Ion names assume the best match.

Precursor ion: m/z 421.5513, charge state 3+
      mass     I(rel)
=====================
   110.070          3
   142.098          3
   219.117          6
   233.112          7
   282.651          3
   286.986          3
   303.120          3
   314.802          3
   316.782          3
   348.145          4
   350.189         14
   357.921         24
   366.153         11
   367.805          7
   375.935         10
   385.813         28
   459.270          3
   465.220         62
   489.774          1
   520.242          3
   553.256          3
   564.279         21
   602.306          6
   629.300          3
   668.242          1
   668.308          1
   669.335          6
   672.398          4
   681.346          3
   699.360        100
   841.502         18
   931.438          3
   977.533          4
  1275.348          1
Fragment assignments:
602.306: y5
699.360: y6 +P
350.189: y6(2+)
366.153: b3 +HNN
465.220: b4 +V
233.112: b4(2+)
564.279: b5 +V
282.651: b5(2+)
348.145: b3-H2O
553.256: int. PNGHF
110.070: imm(H)
Sequences that fit:
1) HNNVVPNGHFK (very likely)
PTMs: none | Formula: C56H83N19O15 | Theoretical neutral mass: 1261.6316 Da | Mass error: +0.4 ppm | Backbone bonds with an ion: 4 of 10 | Precursor neutral mass: 1261.632 Da | Residues whose order the peaks leave open: H1-N3, N7-K11

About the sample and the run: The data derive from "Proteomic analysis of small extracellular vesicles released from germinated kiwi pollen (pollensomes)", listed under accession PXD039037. The sample originates from Actinidia chinensis. Sample conditions: material: extracellular vesicles from pollen; treatment: germinated pollen; medium: germination medium (10% sucrose, boric acid, calcium nitrate). Proteins were cut into peptides with trypsin. Note that the instrument was TripleTOF 6600.